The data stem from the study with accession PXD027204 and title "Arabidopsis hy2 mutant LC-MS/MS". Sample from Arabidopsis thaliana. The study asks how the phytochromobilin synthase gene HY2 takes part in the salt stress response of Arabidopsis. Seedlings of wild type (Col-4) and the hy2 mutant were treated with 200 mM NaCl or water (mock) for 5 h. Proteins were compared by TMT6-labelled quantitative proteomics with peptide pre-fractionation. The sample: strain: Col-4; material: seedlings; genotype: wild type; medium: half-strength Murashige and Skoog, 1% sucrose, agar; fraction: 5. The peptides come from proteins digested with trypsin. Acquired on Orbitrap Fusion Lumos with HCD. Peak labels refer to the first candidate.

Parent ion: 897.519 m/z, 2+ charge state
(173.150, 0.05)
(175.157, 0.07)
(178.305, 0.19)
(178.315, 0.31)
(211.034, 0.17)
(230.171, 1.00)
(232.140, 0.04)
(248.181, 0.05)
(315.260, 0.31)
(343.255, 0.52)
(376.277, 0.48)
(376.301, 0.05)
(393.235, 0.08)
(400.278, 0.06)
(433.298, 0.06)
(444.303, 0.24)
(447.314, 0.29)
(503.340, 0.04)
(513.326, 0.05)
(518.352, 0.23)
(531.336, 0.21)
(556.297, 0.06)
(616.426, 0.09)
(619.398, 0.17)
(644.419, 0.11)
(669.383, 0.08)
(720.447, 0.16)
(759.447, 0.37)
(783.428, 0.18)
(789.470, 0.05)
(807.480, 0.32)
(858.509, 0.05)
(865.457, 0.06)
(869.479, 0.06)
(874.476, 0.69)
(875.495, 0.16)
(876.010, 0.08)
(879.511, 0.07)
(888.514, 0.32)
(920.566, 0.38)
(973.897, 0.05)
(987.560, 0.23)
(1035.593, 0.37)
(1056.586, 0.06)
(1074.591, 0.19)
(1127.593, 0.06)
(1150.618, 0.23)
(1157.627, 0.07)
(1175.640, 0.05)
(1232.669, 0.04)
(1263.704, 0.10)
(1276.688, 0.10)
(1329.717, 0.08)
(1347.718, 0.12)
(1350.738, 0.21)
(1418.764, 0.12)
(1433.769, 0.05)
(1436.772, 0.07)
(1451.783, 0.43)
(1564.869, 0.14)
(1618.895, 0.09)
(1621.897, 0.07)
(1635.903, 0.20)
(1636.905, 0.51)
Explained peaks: 376.277 -> y1 +K[+229.1629]; 447.314 -> y2 +A; 518.352 -> y3 +A; 619.398 -> y4 +T; 720.447 -> y5 +T; 807.480 -> y6 +S; 920.566 -> y7 +L; 1035.593 -> y8 +D; 1150.618 -> y9 +D; 1263.704 -> y10 +L; 1350.738 -> y11 +S; 1451.783 -> y12 +T; 343.255 -> b1 +[+229.1629]-I; 444.303 -> b2 +T; 531.336 -> b3 +S; 644.419 -> b4 +L; 759.447 -> b5 +D; 874.476 -> b6 +D; 987.560 -> b7 +L; 1074.591 -> b8 +S; 1175.640 -> b9 +T; 1276.688 -> b10 +T; 1347.718 -> b11 +A; 1418.764 -> b12 +A; 789.470 -> y6-18; 1433.769 -> y12-18; 513.326 -> b3-18; 1056.586 -> b8-18; 1157.627 -> b9-18; 1329.717 -> b11-18; 315.260 -> a1; 503.340 -> a3; 616.426 -> a4; 888.514 -> p-18^2; 230.171 -> cleaved tag
Candidate: [+229.1629]-ITSLDDLSTTAAK[+229.1629]
Confidence: 0.99
Modifications: a TMT 6/10/11-plex tag on the N-terminus and a TMT 6/10/11-plex tag on K13
Elemental formula: C72[13C]8H138N16[15N]2O27
Calculated mass: 1793.0188 Da
Bonds covered: 12 of 12
Precursor neutral mass: 1793.023 Da